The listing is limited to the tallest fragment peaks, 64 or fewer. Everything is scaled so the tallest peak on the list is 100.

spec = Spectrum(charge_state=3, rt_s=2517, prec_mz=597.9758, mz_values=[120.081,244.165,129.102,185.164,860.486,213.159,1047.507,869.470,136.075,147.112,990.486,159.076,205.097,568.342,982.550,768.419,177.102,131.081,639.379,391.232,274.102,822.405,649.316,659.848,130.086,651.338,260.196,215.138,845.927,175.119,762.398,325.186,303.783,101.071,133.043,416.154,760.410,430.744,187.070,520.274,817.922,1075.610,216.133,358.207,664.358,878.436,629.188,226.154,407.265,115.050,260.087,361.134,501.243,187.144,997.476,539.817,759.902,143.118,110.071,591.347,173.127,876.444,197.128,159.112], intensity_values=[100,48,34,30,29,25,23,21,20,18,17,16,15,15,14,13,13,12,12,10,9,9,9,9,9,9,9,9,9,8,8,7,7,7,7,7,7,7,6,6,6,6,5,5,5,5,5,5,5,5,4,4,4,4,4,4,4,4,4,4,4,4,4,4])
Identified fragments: 147.112 [y1+ +K]; 260.196 [y2+ +L]; 407.265 [y3+ +F]; 664.358 [y5+ +EQ]; 860.486 [y7+ +PV]; 430.744 [y7++]; 1075.610 [y9+ +SK]; 659.848 [y11++ +QD]; 759.902 [y13++ +SI]; 845.927 [y15++ +GD]; 159.076 [b2+ +TG]; 274.102 [b3+ +D]; 361.134 [b4+ +S]; 129.102 [y1-H2O+]; 130.086 [y1-NH3+]; 651.338 [y11-NH3++]; 131.081 [a2+]; 260.087 [int(GDS)]; 101.071 [Q immonium]; 120.081 [F immonium]; 760.410 [y13++ isotope]
Candidates:
* TGDSIQDSKPVEQFLK	0.99
Modified residues: none
Theoretical neutral mass: 1790.9050 Da
Mass error: +0.3 ppm
Explained intensity: 41%
Bond coverage: 11 of 15
Likely interfering peptide: FGGGNLEEFPK/2 at m/z 597.79, with 205.097 [b2+]; 244.165 [y2+]; 391.232 [y3+]; 520.274 [y4+]; 649.316 [y5+]; 762.398 [y6+]; 876.444 [y7+]; 990.486 [y9+]; 1047.507 [y10+]

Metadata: The biological material was derived from Actinia fragacea. Proteins were cut into peptides with trypsin. Which instrument and fragmentation? Q Exactive HF and HCD.